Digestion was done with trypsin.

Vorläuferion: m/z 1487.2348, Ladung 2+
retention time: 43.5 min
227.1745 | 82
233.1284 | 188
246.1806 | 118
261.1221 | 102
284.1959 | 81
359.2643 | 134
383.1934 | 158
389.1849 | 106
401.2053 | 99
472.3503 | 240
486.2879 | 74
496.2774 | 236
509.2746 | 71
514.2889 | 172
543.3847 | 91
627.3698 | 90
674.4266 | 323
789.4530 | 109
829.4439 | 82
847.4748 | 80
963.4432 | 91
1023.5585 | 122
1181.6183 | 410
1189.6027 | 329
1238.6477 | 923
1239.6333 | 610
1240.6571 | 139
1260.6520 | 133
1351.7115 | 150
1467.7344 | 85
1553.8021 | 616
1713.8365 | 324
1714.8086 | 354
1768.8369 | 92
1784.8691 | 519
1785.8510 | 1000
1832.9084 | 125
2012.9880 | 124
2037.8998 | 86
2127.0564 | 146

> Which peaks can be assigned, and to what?
- 246.1806: y2
- 359.2643: y3
- 472.3503: y4
- 543.3847: y5
- 674.4266: y6
- 789.4530: y7
- 1023.5585: y9
- 1181.6183: y11
- 1238.6477: y12
- 1351.7115: y13
- 1553.8021: y15
- 1713.8365: y16
- 1784.8691: y17
- 227.1745: b2
- 284.1959: b3
- 514.2889: b5
- 627.3698: b6
- 1189.6027: b11
- 1260.6520: b12
- 496.2774: b5-H2O
- 829.4439: b8-H2O
- 486.2879: a5
- 401.2053: int(LGET)

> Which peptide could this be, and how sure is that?
1) LLGETLGYDNIAC[Carbamidomethyl]SDIGGTSFDMALIVK - 0.99

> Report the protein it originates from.
Acetone carboxylase subunit beta (BB406_06760, A0AAE5P038, Helicobacter pylori), residues 290 to 317; it is shared, with other genes numbering 32.